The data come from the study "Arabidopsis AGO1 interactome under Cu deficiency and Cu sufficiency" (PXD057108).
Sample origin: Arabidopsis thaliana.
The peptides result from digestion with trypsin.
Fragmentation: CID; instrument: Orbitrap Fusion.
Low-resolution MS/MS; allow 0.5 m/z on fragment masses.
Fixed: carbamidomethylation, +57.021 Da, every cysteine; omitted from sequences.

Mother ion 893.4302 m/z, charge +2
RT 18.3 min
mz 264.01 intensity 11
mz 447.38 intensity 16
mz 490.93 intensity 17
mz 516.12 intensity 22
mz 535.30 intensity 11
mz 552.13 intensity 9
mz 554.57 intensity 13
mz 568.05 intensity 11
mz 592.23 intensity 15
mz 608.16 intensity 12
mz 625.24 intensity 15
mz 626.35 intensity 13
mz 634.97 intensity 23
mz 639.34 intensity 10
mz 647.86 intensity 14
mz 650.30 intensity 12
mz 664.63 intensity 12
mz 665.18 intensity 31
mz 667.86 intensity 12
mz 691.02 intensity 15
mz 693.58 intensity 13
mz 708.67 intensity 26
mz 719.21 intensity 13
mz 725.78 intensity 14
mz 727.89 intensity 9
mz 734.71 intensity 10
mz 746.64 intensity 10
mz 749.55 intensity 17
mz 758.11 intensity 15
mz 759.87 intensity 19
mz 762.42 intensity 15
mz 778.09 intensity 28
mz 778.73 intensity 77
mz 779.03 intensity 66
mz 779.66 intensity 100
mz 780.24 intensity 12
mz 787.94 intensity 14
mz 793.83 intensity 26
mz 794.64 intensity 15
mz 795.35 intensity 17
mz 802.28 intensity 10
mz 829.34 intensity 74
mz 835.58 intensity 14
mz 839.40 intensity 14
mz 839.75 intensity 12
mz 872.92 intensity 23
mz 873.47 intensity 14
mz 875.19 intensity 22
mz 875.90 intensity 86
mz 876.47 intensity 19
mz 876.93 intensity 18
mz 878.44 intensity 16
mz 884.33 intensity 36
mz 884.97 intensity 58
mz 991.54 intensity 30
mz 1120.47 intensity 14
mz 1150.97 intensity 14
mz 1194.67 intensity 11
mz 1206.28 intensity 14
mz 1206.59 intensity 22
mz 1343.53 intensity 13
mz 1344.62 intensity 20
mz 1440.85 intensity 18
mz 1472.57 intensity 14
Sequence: KANEHSQLGQTSNSER (0.99)
Monoisotopic mass: 1784.8402 Da | Precursor mass error: +3.2 ppm | Explained intensity: 22% | Cleavages seen: 9 of 15
Annotated peaks: [(592.23, "y5"), (693.58, "y6"), (878.44, "y8"), (991.54, "y9"), (1206.59, "y11"), (1343.53, "y12"), (1472.57, "y13"), (793.83, "y14^2+"), (829.34, "y15^2+"), (795.35, "b7"), (1194.67, "b11"), (650.30, "b6-NH3"), (639.34, "a6"), (884.33, "parent-H2O^2+")]